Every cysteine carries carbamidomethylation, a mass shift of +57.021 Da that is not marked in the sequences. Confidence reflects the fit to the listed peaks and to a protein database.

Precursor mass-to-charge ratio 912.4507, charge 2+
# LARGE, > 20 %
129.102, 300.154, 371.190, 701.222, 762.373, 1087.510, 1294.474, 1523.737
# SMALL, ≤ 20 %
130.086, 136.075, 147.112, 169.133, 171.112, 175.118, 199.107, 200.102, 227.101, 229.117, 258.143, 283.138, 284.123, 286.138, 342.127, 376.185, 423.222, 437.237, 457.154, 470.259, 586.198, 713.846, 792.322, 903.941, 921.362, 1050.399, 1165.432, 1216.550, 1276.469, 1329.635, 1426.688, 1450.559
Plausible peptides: {"QATPPLEPENTWEGVR": "strong"}
Mods: none
Chemical formula: C80H122N22O27
Share of listed intensity explained: 49%
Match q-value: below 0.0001
Observed mass: 1822.887 Da
Residues whose order the peaks leave open: Q1-A2, P8-V15
Peak annotations:
TP-28 internal	171.112
y1	175.118
TP internal	199.107
b2	200.102
EP internal	227.101
b3-18	283.138
b3-17	284.123
EGV internal	286.138
PPLE internal	437.237
y12^2	713.846
y13^2	762.373
y9	1087.510
y10	1216.550
y11	1329.635
y12	1426.688
y13	1523.737

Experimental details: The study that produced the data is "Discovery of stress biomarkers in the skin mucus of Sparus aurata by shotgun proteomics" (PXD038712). Material from Sparus aurata was analysed. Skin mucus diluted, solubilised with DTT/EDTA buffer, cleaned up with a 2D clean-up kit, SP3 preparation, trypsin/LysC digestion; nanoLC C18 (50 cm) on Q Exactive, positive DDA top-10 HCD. Conditions of this sample: material: skin mucus; treatment: hypoxia. The proteins underwent trypsin digestion. The peptides were measured on Q Exactive.